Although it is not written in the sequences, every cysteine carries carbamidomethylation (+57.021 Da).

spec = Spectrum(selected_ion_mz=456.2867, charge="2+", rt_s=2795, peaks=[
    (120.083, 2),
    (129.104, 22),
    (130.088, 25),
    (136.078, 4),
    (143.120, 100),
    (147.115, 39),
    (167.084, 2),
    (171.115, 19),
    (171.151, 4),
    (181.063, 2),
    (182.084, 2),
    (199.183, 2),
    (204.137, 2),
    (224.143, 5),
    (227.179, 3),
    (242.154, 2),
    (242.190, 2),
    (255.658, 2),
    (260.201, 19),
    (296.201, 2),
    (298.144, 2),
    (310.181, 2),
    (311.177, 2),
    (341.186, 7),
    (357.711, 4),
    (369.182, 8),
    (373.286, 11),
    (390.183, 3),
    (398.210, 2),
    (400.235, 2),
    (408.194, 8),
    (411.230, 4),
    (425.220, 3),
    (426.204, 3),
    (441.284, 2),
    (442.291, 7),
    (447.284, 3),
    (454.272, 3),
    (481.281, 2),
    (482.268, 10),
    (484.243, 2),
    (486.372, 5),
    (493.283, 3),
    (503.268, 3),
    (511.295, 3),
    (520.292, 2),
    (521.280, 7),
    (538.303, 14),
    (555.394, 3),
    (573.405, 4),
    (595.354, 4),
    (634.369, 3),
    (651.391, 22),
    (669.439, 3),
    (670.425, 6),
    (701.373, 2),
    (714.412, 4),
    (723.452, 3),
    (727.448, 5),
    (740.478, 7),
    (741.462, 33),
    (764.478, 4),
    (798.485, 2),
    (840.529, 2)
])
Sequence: GIAN(-nh3)SILIK
Estimated confidence: 90%
Lower-ranked matches: none close
Mods: ammonia loss on N4 | Formula: C42H74N10O12 | Precursor error: +11.0 ppm | Share of listed intensity explained: 69% | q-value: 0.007 | Observed mass: 910.559 Da
Identified fragments: 143.12: a2, 147.12: y1, 741.46: y7, 130.09: y1-NH3, 129.10: y1-H2O, 171.12: b2, 260.20: y2, 373.29: y3, 369.18: IAN(-nh3)S internal, 408.19: b5-H2O, 521.28: b6-H2O, 670.43: y6, 486.37: y4, 224.14: b3-H2O, 573.41: y5, 411.23: N(-nh3)SIL internal, 447.28: precursor-H2O^2, 723.45: y7-H2O, 227.18: IL internal, 426.20: b5, 555.39: y5-H2O, 634.37: b7-H2O, 242.15: b3, 398.21: a5, 242.19: y2-H2O, 199.18: IL-CO internal, 298.14: N(-nh3)SI internal

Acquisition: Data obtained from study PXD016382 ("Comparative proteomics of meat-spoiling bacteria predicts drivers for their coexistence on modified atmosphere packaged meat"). Experimental condition: material: bacterial cells; medium: meat simulation medium; time: exponential growth phase. The peptides come from proteins digested with trypsin. Acquisition: HCD on Q Exactive HF-X.